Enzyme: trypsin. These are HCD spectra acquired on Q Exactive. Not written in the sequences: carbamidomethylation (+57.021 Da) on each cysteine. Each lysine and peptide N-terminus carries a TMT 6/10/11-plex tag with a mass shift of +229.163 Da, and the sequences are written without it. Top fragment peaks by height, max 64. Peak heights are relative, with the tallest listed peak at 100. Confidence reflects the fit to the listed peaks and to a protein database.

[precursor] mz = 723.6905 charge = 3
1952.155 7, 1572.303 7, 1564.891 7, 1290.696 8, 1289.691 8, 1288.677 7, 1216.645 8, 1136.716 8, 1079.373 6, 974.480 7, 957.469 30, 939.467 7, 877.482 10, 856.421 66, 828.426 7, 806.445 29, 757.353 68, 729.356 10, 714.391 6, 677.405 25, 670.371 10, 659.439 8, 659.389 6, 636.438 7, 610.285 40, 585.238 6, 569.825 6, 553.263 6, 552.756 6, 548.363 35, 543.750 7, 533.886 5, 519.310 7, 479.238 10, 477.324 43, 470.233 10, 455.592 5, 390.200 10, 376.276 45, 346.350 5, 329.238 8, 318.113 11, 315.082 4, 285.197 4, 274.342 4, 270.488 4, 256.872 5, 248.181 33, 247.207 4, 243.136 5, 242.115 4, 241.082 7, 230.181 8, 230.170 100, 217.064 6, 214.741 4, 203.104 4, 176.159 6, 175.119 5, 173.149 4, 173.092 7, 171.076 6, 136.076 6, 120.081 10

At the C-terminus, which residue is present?
Lysine, written K.

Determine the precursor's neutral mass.
It comes to 2168.050 Da, via (m/z − 1.00728) × 3.

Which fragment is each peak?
{"376.276": "y1 +K", "477.324": "y2 +T", "548.363": "y3 +A", "677.405": "y4 +E", "806.445": "y5 +E", "877.482": "y6 +A", "390.200": "b1 +C", "553.263": "b2 +Y", "610.285": "b3 +G", "757.353": "b4 +F", "856.421": "b5 +V", "957.469": "b6 +T", "659.389": "y4-H2O", "939.467": "b6-H2O", "729.356": "a4", "828.426": "a5", "173.092": "internal-TA", "120.081": "immonium F", "136.076": "immonium Y", "230.170": "tag ion"}

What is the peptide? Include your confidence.
CYGFVTM[+15.9949]STAEEATK - 0.99